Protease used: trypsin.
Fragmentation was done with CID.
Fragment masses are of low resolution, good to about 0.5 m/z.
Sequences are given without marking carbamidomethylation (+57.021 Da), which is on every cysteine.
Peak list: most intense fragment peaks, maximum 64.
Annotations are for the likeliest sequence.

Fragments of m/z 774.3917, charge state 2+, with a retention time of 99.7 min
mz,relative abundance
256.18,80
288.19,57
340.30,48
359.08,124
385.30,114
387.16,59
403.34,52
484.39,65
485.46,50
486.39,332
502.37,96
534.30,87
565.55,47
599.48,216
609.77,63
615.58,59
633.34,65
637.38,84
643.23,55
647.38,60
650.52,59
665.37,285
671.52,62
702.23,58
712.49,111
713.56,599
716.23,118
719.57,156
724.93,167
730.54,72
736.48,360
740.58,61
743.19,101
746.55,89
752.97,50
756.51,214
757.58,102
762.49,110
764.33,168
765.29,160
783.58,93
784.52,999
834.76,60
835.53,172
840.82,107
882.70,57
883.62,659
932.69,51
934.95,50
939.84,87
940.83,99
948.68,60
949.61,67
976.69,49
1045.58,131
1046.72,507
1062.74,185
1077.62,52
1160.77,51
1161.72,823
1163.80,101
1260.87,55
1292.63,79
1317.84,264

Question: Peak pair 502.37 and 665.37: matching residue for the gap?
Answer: Subtraction gives 163.00, which matches the residue mass of tyrosine (Y) (163.06).

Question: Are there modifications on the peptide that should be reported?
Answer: Yes, the peptide is modified: a heavy SILAC label on R14.

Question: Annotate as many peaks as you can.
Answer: 256.18 = y(2); 288.19 = b(3); 385.30 = y(3); 484.39 = b(5)-18; 486.39 = y(4); 502.37 = b(5); 599.48 = y(5); 637.38 = a(6); 647.38 = b(6)-18; 650.52 = y(12)-18^2; 665.37 = b(6); 713.56 = y(6); 724.93 = y(13)^2; 736.48 = a(7); 746.55 = b(7)-18; 784.52 = y(7); 835.53 = b(8); 883.62 = y(8); 932.69 = b(9)-17; 949.61 = b(9); 1045.58 = b(10)-17; 1046.72 = y(9); 1062.74 = b(10); 1161.72 = y(10); 1163.80 = b(11); 1260.87 = y(11); 1292.63 = b(12); 1317.84 = y(12)

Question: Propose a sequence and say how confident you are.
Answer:
  VMGVDYVANITEAR(+10) 99%

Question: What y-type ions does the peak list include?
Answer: y2, y3, y4, y5, y6, y7, y8, y9, y10, y11, y12 and y13.

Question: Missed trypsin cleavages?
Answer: The peptide contains none.

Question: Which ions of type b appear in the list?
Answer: b3, b5, b6, b8, b9, b10, b11 and b12.